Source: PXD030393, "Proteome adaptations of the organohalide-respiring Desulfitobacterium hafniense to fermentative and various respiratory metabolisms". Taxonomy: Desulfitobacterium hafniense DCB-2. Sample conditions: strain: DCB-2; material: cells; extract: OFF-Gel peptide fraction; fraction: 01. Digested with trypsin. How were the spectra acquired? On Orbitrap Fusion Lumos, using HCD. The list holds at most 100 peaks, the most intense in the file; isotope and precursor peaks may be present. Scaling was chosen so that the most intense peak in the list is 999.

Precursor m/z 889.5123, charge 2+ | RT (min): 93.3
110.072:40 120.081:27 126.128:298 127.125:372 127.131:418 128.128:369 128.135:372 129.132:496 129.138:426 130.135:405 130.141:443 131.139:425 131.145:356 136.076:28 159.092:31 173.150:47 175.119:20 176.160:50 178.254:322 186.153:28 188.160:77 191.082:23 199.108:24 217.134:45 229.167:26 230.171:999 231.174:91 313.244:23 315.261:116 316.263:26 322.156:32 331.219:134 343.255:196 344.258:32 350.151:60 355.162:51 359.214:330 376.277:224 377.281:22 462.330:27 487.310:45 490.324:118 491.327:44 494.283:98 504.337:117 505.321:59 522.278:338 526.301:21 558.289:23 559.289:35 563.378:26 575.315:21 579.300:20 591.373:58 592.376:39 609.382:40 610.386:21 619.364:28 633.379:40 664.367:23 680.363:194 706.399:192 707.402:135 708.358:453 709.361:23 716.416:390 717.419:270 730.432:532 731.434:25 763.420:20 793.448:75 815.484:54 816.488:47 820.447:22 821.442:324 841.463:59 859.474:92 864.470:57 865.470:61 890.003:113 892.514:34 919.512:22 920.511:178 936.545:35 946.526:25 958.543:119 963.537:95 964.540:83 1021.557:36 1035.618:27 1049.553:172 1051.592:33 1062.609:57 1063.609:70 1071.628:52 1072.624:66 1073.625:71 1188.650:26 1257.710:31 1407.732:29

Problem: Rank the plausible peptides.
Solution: [TMT6plex]-LFTN[Deamidated]GTVVPNEK[TMT6plex] (99%)

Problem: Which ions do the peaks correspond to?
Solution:
376.277  y1+ +K[TMT6plex]
505.321  y2+ +E
619.364  y3+ +N
716.416  y4+ +P
815.484  y5+ +V
1072.624  y8+ +GTV
343.255  b1+ +[TMT6plex]-L
490.324  b2+ +F
591.373  b3+ +T
706.399  b4+ +N[Deamidated]
763.420  b5+ +G
864.470  b6+ +T
963.537  b7+ +V
1062.609  b8+ +V
487.310  y2-H2O+
315.261  a1+
462.330  a2+
563.378  a3+
120.081  imm F
230.171  whole tag
126.128  reporter ion
127.125  reporter ion
127.131  reporter ion
128.128  reporter ion
128.135  reporter ion
129.132  reporter ion
129.138  reporter ion
130.135  reporter ion
130.141  reporter ion
131.139  reporter ion
131.145  reporter ion
231.174  whole tag isotope
316.263  a1+ isotope
344.258  b1+ isotope
377.281  y1+ isotope
491.327  b2+ isotope
592.376  b3+ isotope
707.402  b4+ isotope
717.419  y4+ isotope
816.488  y5+ isotope
865.470  b6+ isotope
964.540  b7+ isotope
1063.609  b8+ isotope
1073.625  y8+ isotope

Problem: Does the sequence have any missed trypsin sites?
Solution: Missed sites: 0.

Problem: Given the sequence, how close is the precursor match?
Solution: Theoretical m/z 889.5086; mass error +4.1 ppm.

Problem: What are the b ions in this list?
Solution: b1, b2, b3, b4, b5, b6, b7 and b8.